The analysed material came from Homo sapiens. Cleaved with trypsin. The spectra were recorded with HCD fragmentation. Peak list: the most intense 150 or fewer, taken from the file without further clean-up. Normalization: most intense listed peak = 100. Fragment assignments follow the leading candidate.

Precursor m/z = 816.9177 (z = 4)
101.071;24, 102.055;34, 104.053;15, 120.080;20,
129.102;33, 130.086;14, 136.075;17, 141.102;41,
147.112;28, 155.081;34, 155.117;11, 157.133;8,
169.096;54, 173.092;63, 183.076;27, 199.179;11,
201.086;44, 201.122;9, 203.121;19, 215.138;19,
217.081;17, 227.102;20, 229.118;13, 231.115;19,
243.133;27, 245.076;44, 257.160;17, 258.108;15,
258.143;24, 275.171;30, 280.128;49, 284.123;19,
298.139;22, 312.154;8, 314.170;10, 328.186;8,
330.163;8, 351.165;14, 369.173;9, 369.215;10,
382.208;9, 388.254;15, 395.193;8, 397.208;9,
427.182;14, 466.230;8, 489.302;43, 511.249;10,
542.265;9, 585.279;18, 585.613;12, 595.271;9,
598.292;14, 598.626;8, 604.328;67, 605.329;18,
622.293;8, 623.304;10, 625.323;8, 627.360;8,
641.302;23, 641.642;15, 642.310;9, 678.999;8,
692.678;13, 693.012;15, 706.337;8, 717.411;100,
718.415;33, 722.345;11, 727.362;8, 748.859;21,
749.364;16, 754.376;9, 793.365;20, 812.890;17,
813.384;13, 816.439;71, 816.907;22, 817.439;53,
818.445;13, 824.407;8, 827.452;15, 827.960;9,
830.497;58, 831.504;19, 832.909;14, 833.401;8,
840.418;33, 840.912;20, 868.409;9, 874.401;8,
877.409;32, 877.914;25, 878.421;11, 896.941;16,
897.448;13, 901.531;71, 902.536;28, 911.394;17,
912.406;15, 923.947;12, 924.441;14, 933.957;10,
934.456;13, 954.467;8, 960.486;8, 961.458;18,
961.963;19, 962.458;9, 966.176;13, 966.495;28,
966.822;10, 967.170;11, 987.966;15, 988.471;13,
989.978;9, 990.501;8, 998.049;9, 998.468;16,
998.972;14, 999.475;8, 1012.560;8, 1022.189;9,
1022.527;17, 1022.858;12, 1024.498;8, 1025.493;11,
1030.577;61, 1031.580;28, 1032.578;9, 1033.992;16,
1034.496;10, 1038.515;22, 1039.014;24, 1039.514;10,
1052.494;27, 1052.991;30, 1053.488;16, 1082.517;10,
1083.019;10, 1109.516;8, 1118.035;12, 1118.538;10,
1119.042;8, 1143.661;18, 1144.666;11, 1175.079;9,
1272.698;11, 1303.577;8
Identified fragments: y_1+ +K at 147.11; y_2+ +Q at 275.17; y_3+ +I at 388.25; y_4+ +T at 489.30; y_5+ +D at 604.33; y_6+ +I at 717.41; y_7+ +L at 830.50; y_8+ +A at 901.53; y_9+ +E at 1030.58; y_10+ +L at 1143.66; y_11+ +E at 1272.70; y_15++ at 827.45; y_28+++ at 1022.19; b_2+ +EA at 201.09; b_3+ +P at 298.14; b_4+ +A at 369.17; b_5+ +P at 466.23; b_6+ +E at 595.27; b_14++ at 748.86; b_18+++ at 622.29; b_21++ +QEL at 1118.04; y_1-H2O+ at 129.10; y_1-NH3+ at 130.09; y_2-H2O+ at 257.16; y_2-NH3+ at 258.14; y_9-H2O+ at 1012.56; b_2-H2O+ at 183.08; b_3-H2O+ at 280.13; b_4-H2O+ at 351.17; b_17-H2O++ at 874.40; b_18-H2O++ at 923.95; b_19-H2O++ at 987.97; b_20-H2O++ at 1052.49; b_21-NH3++ at 1109.52; a_1+ at 102.06; a_2+ at 173.09; internal AP-CO at 141.10; internal PG at 155.08; internal AP at 169.10; internal ID-CO at 201.12; internal TI at 215.14; internal ES at 217.08; internal PE at 227.10; internal ID at 229.12; internal EL at 243.13; internal QE at 258.11; internal IDT-H2O at 312.15; internal LEA at 314.17; internal IDT at 330.16; internal PGVQ at 382.21; internal PAPE at 395.19; internal PEAE at 427.18; internal PGVQE at 511.25; internal PEAESK at 642.31; immonium Q at 101.07; y_5+ isotope at 605.33; y_6+ isotope at 718.42; b_14++ isotope at 749.36; y_15++ isotope at 827.96; y_7+ isotope at 831.50; y_8+ isotope at 902.54; b_18-H2O++ isotope at 924.44; b_19-H2O++ isotope at 988.47; y_28+++ isotope at 1022.53; y_28+++ 2nd isotope at 1022.86; y_9+ isotope at 1031.58; y_9+ 2nd isotope at 1032.58; b_20-H2O++ isotope at 1052.99; b_20-H2O++ 2nd isotope at 1053.49; b_21++ isotope at 1118.54; b_21++ 2nd isotope at 1119.04; y_10+ isotope at 1144.67
Peptide matches:
1. EAPAPEAESKQTEKDPGVQELEALIDTIQK - confident, 99%
Modifications: none
Cleavages seen: 19 of 29
Source protein: EF-hand domain-containing protein 1 (EFHC1, Q5JVL4)
Location: 539-568
Order not shown by the fragments: E1-A2, A7-K14, P16-V18